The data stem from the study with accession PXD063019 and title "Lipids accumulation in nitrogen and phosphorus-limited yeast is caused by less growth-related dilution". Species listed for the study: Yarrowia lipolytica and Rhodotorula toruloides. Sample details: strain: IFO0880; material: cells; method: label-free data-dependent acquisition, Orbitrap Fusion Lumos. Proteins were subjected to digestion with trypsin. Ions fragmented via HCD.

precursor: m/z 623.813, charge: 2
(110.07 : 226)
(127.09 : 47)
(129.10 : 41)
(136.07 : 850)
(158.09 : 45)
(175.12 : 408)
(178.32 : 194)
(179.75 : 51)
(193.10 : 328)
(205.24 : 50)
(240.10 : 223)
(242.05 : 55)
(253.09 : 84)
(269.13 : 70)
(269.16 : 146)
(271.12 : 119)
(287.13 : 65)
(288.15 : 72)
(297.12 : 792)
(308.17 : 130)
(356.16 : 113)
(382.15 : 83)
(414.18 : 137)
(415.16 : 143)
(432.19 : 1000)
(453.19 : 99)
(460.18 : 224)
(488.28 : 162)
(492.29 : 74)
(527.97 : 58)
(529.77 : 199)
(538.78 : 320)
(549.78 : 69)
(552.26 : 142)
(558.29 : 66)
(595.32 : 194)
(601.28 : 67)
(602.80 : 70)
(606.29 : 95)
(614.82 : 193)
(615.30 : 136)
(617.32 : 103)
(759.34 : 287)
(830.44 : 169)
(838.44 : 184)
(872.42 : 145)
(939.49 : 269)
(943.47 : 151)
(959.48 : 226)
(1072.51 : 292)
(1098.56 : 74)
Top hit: MRENVELAER
Confidence: 99%
Share of listed intensity explained: 29%
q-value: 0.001
Precursor neutral mass: 1245.611 Da
Order taken from the database: N4-V5
Interpreted peaks: {"158.09": "y1-NH3", "175.12": "y1", "271.12": "b2-NH3", "287.13": "y2-NH3", "288.15": "b2", "488.28": "y4", "549.78": "y9-NH3++", "558.29": "y9++", "614.82": "parent-H2O++", "615.30": "parent-NH3++", "617.32": "y5", "759.34": "b6", "830.44": "y7", "872.42": "b7", "943.47": "b8", "959.48": "y8", "1072.51": "b9", "1098.56": "y9-NH3"}